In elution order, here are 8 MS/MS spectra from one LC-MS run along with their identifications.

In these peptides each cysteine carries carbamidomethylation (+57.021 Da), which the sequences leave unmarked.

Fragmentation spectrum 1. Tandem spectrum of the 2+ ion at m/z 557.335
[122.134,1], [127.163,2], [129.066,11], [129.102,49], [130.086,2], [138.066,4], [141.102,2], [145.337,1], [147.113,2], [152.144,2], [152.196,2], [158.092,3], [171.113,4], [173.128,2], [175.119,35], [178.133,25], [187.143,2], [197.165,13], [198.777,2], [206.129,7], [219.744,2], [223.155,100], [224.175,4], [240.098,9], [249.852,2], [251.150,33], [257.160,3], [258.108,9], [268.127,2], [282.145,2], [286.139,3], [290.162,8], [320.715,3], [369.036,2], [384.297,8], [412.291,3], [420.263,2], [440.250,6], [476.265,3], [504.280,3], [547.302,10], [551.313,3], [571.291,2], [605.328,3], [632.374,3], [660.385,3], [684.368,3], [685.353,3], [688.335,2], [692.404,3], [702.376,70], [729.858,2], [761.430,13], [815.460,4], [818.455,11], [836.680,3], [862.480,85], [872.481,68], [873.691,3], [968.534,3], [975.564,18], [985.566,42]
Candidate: KLGLPTSLER - 99%
Bonds covered: 7 of 9
Ion assignments: 158.09 = y1-17, 175.12 = y1, 224.18 = b2-18, 268.13 = internal PTS-18, 286.14 = internal PTS, 384.30 = a4, 412.29 = b4, 504.28 = y4, 605.33 = y5, 684.37 = y6-18, 685.35 = y6-17, 702.38 = y6, 815.46 = y7, 872.48 = y8, 968.53 = y9-17, 985.57 = y9
Probably co-isolated: HITTLAAMVR (2+, m/z 556.82): 251.15 = b2, 476.27 = y4, 547.30 = y5, 660.39 = y6, 761.43 = y7, 862.48 = y8, 975.56 = y9

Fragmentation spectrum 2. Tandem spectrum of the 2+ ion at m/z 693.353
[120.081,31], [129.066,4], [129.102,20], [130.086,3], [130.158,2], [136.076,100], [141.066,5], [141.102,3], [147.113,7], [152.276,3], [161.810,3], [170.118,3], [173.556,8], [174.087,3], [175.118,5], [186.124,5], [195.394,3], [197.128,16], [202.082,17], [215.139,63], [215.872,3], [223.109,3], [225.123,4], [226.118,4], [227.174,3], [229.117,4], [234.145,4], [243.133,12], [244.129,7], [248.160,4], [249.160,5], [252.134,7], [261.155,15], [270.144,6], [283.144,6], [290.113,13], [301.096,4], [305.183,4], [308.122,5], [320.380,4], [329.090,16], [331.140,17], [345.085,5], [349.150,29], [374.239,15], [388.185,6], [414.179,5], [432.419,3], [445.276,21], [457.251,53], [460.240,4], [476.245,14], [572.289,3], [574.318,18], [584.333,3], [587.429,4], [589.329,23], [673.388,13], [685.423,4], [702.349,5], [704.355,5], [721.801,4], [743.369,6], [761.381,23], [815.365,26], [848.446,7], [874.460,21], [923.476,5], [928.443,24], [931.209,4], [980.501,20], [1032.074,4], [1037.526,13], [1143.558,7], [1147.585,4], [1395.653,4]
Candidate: ELYGSYVEALNK - 99%
Bonds covered: 9 of 11
Ion assignments: 129.10 = y1-18, 130.09 = y1-17, 136.08 = Y immonium, 147.11 = y1, 215.14 = a2, 225.12 = b2-18, 243.13 = b2, 244.13 = y2-17, 261.16 = y2, 290.11 = internal YGS-18, 308.12 = internal YGS, 374.24 = y3, 388.19 = b3-18, 445.28 = y4, 572.29 = y10^2, 574.32 = y5, 673.39 = y6, 923.48 = y8, 980.50 = y9, 1143.56 = y10

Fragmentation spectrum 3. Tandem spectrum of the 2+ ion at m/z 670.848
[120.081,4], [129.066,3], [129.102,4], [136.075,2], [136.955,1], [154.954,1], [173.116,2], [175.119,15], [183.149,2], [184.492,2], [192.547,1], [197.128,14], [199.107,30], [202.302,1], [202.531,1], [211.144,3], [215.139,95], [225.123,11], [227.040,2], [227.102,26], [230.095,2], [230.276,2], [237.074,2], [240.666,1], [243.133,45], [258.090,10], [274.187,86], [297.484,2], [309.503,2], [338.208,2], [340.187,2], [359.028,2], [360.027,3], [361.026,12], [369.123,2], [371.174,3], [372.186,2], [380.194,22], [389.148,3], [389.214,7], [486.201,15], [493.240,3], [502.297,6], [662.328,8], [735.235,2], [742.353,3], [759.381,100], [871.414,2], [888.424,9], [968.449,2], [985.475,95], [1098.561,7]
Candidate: EILPEPCLDVR - 99%
Bonds covered: 9 of 10
Ion assignments: 175.12 = y1, 183.15 = internal LP-28, 199.11 = internal PE-28, 211.14 = internal LP, 215.14 = a2, 225.12 = b2-18, 227.10 = internal PE, 230.10 = internal PC-28, 243.13 = b2, 258.09 = internal PC, 274.19 = y2, 338.21 = b3-18, 340.19 = internal LPE, 371.17 = internal PCL, 372.19 = y3-17, 380.19 = y6^2, 389.15 = internal CLD, 389.21 = y3, 486.20 = internal PCLD, 493.24 = y8^2, 502.30 = y4, 662.33 = y5, 742.35 = y6-17, 759.38 = y6, 888.42 = y7, 968.45 = y8-17, 985.48 = y8, 1098.56 = y9

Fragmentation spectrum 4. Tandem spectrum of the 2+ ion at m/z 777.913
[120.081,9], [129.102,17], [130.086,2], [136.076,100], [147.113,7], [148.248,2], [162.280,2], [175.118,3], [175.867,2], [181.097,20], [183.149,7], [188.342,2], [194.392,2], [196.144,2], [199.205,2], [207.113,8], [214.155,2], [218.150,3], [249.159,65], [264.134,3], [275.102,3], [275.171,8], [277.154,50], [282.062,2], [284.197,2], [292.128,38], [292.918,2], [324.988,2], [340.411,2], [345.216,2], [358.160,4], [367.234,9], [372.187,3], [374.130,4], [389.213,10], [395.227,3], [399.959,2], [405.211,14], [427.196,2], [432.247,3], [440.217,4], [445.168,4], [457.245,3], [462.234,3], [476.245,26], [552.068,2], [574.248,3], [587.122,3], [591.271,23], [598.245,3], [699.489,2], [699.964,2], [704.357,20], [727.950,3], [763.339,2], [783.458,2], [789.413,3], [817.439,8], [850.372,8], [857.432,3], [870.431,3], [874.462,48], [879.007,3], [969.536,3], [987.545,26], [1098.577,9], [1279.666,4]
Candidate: YLYQIGLIDSNGAK - 99%
Bonds covered: 12 of 13
Ion assignments: 129.10 = y1-18, 130.09 = y1-17, 136.08 = Y immonium, 147.11 = y1, 218.15 = y2, 249.16 = a2, 264.13 = internal YQ-28, 275.17 = y3, 277.15 = b2, 284.20 = internal IGL, 292.13 = internal YQ, 372.19 = y4-17, 374.13 = internal DSNG, 389.21 = y4, 405.21 = internal LYQ, 440.22 = b3, 462.23 = internal YQIG, 476.25 = y5, 574.25 = y6-17, 591.27 = y6, 704.36 = y7, 817.44 = y8, 857.43 = y9-17, 874.46 = y9, 969.54 = y10-18, 987.55 = y10, 1098.58 = y11-17

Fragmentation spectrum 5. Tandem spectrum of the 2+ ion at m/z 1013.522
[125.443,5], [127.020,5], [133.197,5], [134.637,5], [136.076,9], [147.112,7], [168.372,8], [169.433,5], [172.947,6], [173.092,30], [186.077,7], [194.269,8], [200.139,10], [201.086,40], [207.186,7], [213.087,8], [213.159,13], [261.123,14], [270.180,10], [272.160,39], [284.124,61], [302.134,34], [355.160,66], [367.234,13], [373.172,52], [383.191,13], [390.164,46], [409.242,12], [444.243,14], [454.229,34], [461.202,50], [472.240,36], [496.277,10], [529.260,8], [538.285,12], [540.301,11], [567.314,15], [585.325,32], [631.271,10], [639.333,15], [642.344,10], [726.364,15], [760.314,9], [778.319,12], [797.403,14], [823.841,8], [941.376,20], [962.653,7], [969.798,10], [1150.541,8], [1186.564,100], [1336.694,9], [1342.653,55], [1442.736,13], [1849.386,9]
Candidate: AETAVLVGVPYEASTEYVK - 99%
Bonds covered: 13 of 18
Ion assignments: 136.08 = Y immonium, 147.11 = y1, 173.09 = a2, 201.09 = b2, 213.16 = internal VL, 261.12 = internal PY, 270.18 = internal LVG, 272.16 = internal TAV, 284.12 = b3-18, 302.13 = b3, 355.16 = b4-18, 373.17 = b4, 390.16 = internal PYE, 409.24 = y3, 444.24 = a5, 454.23 = b5-18, 461.20 = internal PYEA, 472.24 = b5, 538.29 = y4, 567.31 = b6-18, 585.33 = b6, 639.33 = y5, 726.36 = y6, 797.40 = y7, 1186.56 = y10, 1342.65 = y12

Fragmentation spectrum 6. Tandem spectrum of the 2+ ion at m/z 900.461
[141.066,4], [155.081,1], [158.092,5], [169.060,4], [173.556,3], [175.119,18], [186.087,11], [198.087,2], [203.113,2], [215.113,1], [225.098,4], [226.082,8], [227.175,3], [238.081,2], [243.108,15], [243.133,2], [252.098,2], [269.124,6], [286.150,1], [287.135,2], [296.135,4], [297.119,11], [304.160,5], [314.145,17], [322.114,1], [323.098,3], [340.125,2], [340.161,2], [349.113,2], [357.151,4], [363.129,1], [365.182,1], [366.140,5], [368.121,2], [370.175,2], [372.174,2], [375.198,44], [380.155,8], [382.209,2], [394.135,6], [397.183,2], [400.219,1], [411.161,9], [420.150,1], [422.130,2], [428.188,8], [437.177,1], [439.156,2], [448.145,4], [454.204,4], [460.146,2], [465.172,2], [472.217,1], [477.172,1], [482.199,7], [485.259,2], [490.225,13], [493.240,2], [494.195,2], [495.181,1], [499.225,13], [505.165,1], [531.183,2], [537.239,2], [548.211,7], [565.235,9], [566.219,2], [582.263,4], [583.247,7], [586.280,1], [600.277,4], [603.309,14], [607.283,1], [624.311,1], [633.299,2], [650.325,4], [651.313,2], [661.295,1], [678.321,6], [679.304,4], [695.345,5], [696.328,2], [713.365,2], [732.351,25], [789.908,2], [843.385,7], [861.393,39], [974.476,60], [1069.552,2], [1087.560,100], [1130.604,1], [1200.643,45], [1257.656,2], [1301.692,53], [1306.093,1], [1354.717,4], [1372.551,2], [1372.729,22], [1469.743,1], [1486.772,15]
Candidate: ANQNATILLEELDAER - 99%
Bonds covered: 14 of 15
Ion assignments: 158.09 = a2, 169.06 = b2-17, 175.12 = y1, 186.09 = b2, 215.11 = internal NQ-28, 227.18 = internal IL, 243.11 = internal NQ, 243.13 = internal LE, 286.15 = a3, 287.14 = y2-17, 296.14 = b3-18, 297.12 = b3-17, 304.16 = y2, 314.15 = b3, 357.15 = internal NQN, 372.17 = internal LEE, 375.20 = y3, 400.22 = internal NATI, 411.16 = b4-17, 428.19 = b4, 472.22 = y4-18, 482.20 = b5-17, 485.26 = internal LLEE, 490.23 = y4, 499.23 = b5, 582.26 = b6-18, 583.25 = b6-17, 586.28 = y5-17, 600.28 = b6, 603.31 = y5, 695.35 = b7-18, 696.33 = b7-17, 732.35 = y6, 843.39 = y7-18, 861.39 = y7, 974.48 = y8, 1069.55 = y9-18, 1087.56 = y9, 1200.64 = y10, 1301.69 = y11, 1354.72 = y12-18, 1372.73 = y12, 1469.74 = y13-17, 1486.77 = y13

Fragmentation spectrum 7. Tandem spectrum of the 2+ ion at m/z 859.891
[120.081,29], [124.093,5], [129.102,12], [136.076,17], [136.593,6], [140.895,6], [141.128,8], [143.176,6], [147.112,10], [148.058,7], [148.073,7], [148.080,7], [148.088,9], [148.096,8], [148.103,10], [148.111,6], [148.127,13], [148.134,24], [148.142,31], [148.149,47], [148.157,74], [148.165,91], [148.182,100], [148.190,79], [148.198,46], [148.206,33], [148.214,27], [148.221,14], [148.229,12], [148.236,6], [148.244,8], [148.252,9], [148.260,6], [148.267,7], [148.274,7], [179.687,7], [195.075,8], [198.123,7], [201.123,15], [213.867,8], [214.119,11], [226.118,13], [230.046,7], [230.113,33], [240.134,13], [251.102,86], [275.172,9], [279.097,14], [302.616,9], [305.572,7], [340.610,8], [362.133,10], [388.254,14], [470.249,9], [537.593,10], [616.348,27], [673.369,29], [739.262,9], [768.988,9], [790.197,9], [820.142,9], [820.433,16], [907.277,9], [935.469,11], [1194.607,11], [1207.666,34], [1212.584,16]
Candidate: DYTQFEDFGPMLQK - 99%
Bonds covered: 8 of 13
Ion assignments: 120.08 = F immonium, 129.10 = y1-18, 136.08 = Y immonium, 147.11 = y1, 251.10 = a2, 275.17 = y2, 279.10 = b2, 362.13 = b3-18, 388.25 = y3, 616.35 = y5, 673.37 = y6, 820.43 = y7, 935.47 = y8

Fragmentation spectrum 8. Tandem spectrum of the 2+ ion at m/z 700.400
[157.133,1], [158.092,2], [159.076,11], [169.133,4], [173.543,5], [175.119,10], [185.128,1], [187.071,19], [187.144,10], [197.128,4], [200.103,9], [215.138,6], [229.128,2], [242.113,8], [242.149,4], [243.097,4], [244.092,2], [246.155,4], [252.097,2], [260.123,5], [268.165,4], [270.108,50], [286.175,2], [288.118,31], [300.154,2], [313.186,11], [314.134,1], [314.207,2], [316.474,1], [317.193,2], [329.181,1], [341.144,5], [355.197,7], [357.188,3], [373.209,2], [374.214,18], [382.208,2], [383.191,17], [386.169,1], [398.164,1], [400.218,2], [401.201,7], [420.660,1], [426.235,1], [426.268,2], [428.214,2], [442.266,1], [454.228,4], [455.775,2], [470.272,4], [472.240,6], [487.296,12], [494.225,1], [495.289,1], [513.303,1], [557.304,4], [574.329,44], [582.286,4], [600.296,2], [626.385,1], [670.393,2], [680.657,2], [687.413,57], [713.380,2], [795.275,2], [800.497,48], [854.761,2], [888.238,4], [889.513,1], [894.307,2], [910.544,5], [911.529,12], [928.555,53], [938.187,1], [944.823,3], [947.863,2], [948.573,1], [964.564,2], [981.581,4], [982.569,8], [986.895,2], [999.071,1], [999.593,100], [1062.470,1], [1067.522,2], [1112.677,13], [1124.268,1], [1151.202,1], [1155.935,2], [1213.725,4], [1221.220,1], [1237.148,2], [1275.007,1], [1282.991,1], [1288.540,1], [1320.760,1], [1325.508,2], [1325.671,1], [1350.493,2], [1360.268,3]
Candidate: DATIAQLISLGAAR - 99%
Bonds covered: 12 of 13
Ion assignments: 157.13 = internal IA-28, 158.09 = y1-17, 159.08 = a2, 175.12 = y1, 185.13 = internal IA, 187.07 = b2, 187.14 = internal TI-28, 197.13 = internal TI-18, 200.10 = internal AQ, 215.14 = internal TI, 229.13 = y2-17, 242.15 = internal QL, 246.16 = y2, 260.12 = a3, 268.17 = internal ATI-18, 270.11 = b3-18, 286.18 = internal ATI, 288.12 = b3, 313.19 = internal IAQ, 314.21 = internal LIS, 317.19 = y3, 329.18 = internal SLGA, 357.19 = y4-17, 373.21 = a4, 374.21 = y4, 383.19 = b4-18, 401.20 = b4, 426.27 = internal IAQL, 442.27 = internal QLIS, 454.23 = b5-18, 455.78 = y9-18^2, 470.27 = y5-17, 472.24 = b5, 487.30 = y5, 557.30 = y6-17, 574.33 = y6, 582.29 = b6-18, 600.30 = b6, 670.39 = y7-17, 687.41 = y7, 713.38 = b7, 800.50 = y8, 910.54 = y9-18, 911.53 = y9-17, 928.56 = y9, 981.58 = y10-18, 982.57 = y10-17, 999.59 = y10, 1112.68 = y11, 1213.73 = y12

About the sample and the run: The peptides come from proteins digested with trypsin. Acquisition instrument: Orbitrap Fusion.